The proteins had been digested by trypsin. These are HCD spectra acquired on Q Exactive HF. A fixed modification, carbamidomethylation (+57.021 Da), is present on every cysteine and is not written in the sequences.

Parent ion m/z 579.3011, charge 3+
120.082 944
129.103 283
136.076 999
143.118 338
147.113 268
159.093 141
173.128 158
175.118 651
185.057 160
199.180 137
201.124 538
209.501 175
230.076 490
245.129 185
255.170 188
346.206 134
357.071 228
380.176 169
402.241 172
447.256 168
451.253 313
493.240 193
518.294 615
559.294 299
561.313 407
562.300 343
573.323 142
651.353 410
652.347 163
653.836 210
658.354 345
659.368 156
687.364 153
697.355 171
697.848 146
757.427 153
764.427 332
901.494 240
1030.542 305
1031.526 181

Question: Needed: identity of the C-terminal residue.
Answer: Arginine (R)

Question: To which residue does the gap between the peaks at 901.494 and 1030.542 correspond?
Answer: The observed gap, 129.048, agrees with the residue mass of glutamate (E), 129.043.

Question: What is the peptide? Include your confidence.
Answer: DNLSYIEHIFEISR - confident, 99%

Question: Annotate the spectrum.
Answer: 120.082 immonium F | 136.076 immonium Y | 173.128 int LS-CO | 175.118 y1 | 201.124 int LS | 230.076 b2 | 245.129 y2-NH3 | 451.253 y7++ | 651.353 y5 | 653.836 y10++ | 697.355 y11++ | 764.427 y6 | 901.494 y7 | 1030.542 y8

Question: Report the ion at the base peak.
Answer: Identity of m/z 136.076: immonium Y - the immonium ion of tyrosine.

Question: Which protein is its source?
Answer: Astrocytic phosphoprotein PEA-15 (PEA15, Q15121), residues 58 to 71.

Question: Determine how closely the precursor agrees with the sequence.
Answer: With a calculated m/z of 579.2932, the error comes to +13.7 ppm.